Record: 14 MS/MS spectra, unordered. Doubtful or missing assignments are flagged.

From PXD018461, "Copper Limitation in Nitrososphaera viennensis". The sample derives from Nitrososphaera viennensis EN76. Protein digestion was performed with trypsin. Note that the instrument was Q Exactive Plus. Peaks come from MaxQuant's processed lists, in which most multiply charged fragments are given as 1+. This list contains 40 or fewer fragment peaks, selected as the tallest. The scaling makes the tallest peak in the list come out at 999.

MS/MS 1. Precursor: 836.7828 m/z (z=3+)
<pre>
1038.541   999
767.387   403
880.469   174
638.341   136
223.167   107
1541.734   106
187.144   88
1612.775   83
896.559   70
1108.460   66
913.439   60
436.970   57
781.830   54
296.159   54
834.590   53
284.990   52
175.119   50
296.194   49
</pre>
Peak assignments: 638.341 y5, 767.387 y6, 880.469 y7, 1038.541 y9, 1541.734 y13, 1612.775 y14, 896.559 b8
Best candidate: KVLSIQNIAC(+57.02)ETLGTLEGMFRK (prob. 90%)
Intensity explained: 74% | Neutral mass: 2507.327 Da

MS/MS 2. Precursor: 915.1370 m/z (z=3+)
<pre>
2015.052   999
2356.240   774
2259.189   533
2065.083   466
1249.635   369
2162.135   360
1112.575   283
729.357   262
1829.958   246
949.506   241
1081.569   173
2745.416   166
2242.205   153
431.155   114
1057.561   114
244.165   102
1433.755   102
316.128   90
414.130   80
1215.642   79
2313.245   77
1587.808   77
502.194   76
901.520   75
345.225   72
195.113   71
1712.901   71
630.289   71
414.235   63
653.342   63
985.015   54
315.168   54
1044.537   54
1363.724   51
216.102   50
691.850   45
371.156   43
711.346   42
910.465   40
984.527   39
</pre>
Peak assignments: 345.225 y3, 949.506 y9, 1112.575 y10, 1249.635 y11, 1433.755 y13, 2015.052 y18, 1057.561 y19++, 2242.205 y20, 2313.245 y21, 316.128 b2, 431.155 b3, 502.194 b4, 630.289 b5, 729.357 b6, 711.346 b6-H2O, 315.168 int(DAK), 414.235 int(DAKV), 653.342 int(PVFTHA)
Best candidate: WEDAKVPVFTHALHYGTAVFEGIR (prob. 90%)
Intensity explained: 47% | Neutral mass: 2742.389 Da

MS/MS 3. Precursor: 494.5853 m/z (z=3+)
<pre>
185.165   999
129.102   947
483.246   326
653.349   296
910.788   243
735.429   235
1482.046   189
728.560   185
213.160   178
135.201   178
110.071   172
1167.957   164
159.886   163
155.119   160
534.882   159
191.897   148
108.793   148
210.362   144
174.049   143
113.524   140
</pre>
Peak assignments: 483.246 y5, 653.349 y7, 213.160 b2, 185.165 a2, 110.071 imm H
Best candidate: VLNGMWQVAGGHGR (prob. 60%)
Neutral mass: 1480.734 Da

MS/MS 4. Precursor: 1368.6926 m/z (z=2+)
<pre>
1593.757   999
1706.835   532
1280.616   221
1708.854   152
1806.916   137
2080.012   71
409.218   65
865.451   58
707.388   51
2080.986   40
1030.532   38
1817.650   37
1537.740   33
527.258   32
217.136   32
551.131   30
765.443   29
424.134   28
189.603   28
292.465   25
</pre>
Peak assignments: 409.218 y3, 707.388 y6, 865.451 y8, 1280.616 y13, 1593.757 y17, 1706.835 y18, 1030.532 b9, 527.258 b5-H2O, 217.136 a2
Best candidate: MIVNSLSWVIGGAQGSGVDSAANIFSR (prob. 60%)
Neutral mass: 2735.371 Da

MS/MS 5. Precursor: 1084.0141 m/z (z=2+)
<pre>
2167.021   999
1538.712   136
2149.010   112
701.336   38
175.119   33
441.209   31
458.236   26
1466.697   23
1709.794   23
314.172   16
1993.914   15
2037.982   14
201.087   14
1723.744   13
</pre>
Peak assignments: 175.119 y1, 458.236 y4, 701.336 y6, 1538.712 y13, 2037.982 y18, 201.087 b2, 314.172 b3, 1466.697 b13, 1709.794 b15, 441.209 y4-NH3, 1723.744 y15-NH3, 2167.021 precursor
Best candidate: EAIISDFGNRYAEGWPGER (prob. 90%)
Intensity explained: 92% | Neutral mass: 2166.014 Da

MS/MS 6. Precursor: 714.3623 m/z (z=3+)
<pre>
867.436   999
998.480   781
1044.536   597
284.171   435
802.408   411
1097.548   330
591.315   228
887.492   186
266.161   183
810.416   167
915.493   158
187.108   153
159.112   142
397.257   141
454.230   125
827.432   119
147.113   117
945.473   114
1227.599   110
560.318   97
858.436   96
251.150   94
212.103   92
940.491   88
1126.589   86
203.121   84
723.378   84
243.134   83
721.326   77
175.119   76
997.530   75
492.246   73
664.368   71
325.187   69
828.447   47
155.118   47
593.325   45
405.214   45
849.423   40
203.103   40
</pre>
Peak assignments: 147.113 y1, 284.171 y2, 397.257 y3, 560.318 y4, 723.378 y5, 810.416 y6, 867.436 y7, 998.480 y8, 1097.548 y9, 849.423 y14++, 187.108 b2, 591.315 b5, 802.408 b7, 915.493 b8, 1044.536 b9, 266.161 y2-H2O, 1126.589 b10-NH3, 159.112 a2, 212.103 int(PN), 243.134 int(LE), 251.150 int(LH), 325.187 int(PNL), 405.214 int(EKF), 454.230 int(PNLE), 492.246 int(SEKF)
Best candidate: VSEKFPNLEVMGSYYLHK (prob. 99%)
Intensity explained: 82% | Neutral mass: 2140.065 Da

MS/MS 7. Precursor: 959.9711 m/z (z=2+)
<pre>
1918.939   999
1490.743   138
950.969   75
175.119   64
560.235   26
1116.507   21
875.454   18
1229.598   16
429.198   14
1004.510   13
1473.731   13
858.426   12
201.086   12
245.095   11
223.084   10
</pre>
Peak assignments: 175.119 y1, 875.454 y7, 1490.743 y12, 201.086 b2, 429.198 b4, 560.235 b5, 858.426 y7-NH3, 1116.507 y9-NH3, 1229.598 y10-NH3, 1473.731 y12-NH3, 950.969 precursor-H2O++, 1918.939 precursor
Best candidate: EALDMILEEGMENRIR (prob. 90%)
Intensity explained: 98% | Neutral mass: 1917.928 Da

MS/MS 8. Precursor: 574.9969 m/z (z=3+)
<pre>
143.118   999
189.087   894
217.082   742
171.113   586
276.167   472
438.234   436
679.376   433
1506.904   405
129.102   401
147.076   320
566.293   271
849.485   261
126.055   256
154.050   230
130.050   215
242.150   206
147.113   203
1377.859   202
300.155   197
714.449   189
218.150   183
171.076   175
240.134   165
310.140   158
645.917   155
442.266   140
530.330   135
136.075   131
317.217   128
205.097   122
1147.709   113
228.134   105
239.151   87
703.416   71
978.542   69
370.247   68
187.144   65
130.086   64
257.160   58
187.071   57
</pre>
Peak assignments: 147.113 y1, 218.150 y2, 317.217 y3, 530.330 y5, 714.449 y7, 645.917 y12++, 1377.859 y13, 1506.904 y14, 217.082 b2, 129.102 y1-H2O, 130.086 y1-NH3, 189.087 a2
Best candidate: SEESPRLPLAINVVAK (prob. 99%)
Intensity explained: 36% | Neutral mass: 1721.969 Da

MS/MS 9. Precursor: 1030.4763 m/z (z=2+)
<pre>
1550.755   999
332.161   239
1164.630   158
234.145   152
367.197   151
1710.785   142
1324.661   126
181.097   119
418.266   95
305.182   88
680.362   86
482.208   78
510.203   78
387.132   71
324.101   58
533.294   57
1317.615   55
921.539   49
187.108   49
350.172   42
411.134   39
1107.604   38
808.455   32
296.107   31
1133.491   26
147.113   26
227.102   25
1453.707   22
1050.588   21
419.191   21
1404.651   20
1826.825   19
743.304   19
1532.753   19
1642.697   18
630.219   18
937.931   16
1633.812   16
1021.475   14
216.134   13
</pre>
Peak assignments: 147.113 y1, 234.145 y2, 305.182 y3, 418.266 y4, 533.294 y5, 680.362 y6, 808.455 y7, 921.539 y8, 1050.588 y9, 1107.604 y10, 1164.630 y11, 1324.661 y12, 1453.707 y13, 1550.755 y14, 1710.785 y15, 187.108 b2, 350.172 b3, 510.203 b4, 1642.697 b14, 1826.825 b16, 216.134 y2-H2O, 1532.753 y14-H2O, 332.161 b3-H2O, 482.208 a4, 1021.475 precursor-H2O++, 227.102 int(PE), 296.107 int(YC(+57.02)-CO), 324.101 int(YC(+57.02)), 387.132 int(C(+57.02)PE), 411.134 int(SYC(+57.02)), 630.219 int(PEC(+57.02)GGE)
Best candidate: VSYC(+57.02)PEC(+57.02)GGELKFDLASK (prob. 99%)
Intensity explained: 87% | Neutral mass: 2058.938 Da

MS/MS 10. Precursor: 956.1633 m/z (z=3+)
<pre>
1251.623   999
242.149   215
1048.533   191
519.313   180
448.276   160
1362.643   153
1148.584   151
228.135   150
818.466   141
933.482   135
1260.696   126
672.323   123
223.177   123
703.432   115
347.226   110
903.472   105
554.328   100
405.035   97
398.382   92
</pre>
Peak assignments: 347.226 y3, 448.276 y4, 519.313 y5, 703.432 y7, 818.466 y8, 933.482 y9, 1251.623 y12, 1048.533 b10, 1260.696 b12, 1362.643 y13-NH3, 228.135 int(QV), 242.149 int(IQ)
Best candidate: LGQAFQFGAQVIQVQGNFDDALATSLK (prob. 90%)
Intensity explained: 77% | Neutral mass: 2865.468 Da

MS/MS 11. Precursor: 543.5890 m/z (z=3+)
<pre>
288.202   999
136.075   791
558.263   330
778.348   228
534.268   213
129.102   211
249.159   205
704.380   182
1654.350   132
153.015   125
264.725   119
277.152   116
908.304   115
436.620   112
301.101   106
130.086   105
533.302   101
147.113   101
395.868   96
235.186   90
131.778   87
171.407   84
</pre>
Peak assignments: 288.202 y2, 534.268 y4, 704.380 y6, 558.263 b5, 778.348 b7, 136.075 imm Y
Best candidate: RNGTEYGM(+15.99)AVMDIR (prob. 90%)
Intensity explained: 59% | Neutral mass: 1627.745 Da

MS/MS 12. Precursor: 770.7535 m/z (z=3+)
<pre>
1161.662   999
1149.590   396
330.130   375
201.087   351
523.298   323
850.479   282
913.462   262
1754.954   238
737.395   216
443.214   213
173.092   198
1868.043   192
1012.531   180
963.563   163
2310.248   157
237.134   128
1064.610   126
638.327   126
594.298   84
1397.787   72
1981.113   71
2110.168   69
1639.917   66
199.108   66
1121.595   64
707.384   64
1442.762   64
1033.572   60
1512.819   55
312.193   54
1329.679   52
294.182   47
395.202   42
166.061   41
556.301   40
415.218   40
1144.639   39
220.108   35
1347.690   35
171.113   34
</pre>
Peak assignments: 523.298 y4, 638.327 y5, 737.395 y6, 850.479 y7, 963.563 y8, 1064.610 y9, 1161.662 y10, 1397.787 y12, 1512.819 y13, 1754.954 y15, 1868.043 y16, 1981.113 y17, 2110.168 y18, 201.087 b2, 330.130 b3, 443.214 b4, 556.301 b5, 913.462 b8, 1012.531 b9, 1149.590 b10, 1347.690 b12, 1144.639 y10-NH3, 1329.679 b12-H2O, 1442.762 b13-H2O, 173.092 a2, 415.218 a4, 1121.595 a10, 2310.248 precursor, 171.113 int(PT-CO), 199.108 int(PT), 237.134 int(VH), 294.182 int(PTI-H2O), 312.193 int(PTI)
Best candidate: AEELINKDVHPTIIVDGYRK (prob. 99%)
Intensity explained: 94% | Neutral mass: 2309.239 Da

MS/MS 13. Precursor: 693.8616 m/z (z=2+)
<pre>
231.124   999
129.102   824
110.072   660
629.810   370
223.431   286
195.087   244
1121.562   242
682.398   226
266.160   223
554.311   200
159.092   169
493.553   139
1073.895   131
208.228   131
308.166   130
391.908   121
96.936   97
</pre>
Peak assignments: 1121.562 y10, 629.810 y11++, 266.160 b2, 682.398 b6, 110.072 imm H, 159.092 imm W
Best candidate: KHGLFVKGWEEG (prob. 90%)
Intensity explained: 36% | Neutral mass: 1385.709 Da

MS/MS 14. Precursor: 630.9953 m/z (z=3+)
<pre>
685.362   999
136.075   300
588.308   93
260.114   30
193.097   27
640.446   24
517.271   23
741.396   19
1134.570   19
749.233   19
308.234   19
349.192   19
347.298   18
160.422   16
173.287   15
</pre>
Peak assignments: 517.271 y4, 588.308 y5, 685.362 y6, 741.396 b7-NH3, 136.075 imm Y
Best candidate: VGINNFLDGYLPAENVR (prob. 60%)
Neutral mass: 1889.964 Da